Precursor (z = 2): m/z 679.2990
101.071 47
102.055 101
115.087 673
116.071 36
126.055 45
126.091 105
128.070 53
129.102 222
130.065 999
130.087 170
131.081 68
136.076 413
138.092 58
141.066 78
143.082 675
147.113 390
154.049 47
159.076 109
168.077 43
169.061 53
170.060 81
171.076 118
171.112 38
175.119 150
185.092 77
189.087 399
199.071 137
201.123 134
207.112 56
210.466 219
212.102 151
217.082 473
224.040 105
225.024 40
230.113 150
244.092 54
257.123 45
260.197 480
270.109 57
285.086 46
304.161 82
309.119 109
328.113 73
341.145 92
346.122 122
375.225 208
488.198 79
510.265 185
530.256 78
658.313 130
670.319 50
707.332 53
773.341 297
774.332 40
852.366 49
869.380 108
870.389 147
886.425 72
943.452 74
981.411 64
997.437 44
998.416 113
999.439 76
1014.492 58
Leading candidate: AASEEYNW[Dioxidation]DLK
Posterior probability: 0.85
Other candidates: anything else, 0.15
Formula: C59H84N14O23
Monoisotopic mass: 1356.5834 Da
Precursor mass error: +0.1 ppm
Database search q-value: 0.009
Protein: 6-phosphogluconate dehydrogenase, NADP(+)-dependent, decarboxylating (gndA, P80859)
Protein positions: 343-353
Labelled peaks: 147.113 -> y1 | 260.197 -> y2 | 375.225 -> y3 | 707.332 -> y5 | 999.439 -> y7 | 143.082 -> b2 | 230.113 -> b3 | 488.198 -> b5 | 129.102 -> y1-18 | 130.087 -> y1-17 | 212.102 -> b3-18 | 341.145 -> b4-18 | 115.087 -> a2 | 328.113 -> int. SEE-18 | 346.122 -> int. SEE | 102.055 -> immonium E | 136.076 -> immonium Y

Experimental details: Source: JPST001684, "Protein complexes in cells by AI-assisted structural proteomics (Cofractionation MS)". organism=Bacillus subtilis subsp. subtilis str. 168. Experimental condition: strain: 168. Protease: trypsin. The mass spectrometer used for acquisition was Q Exactive.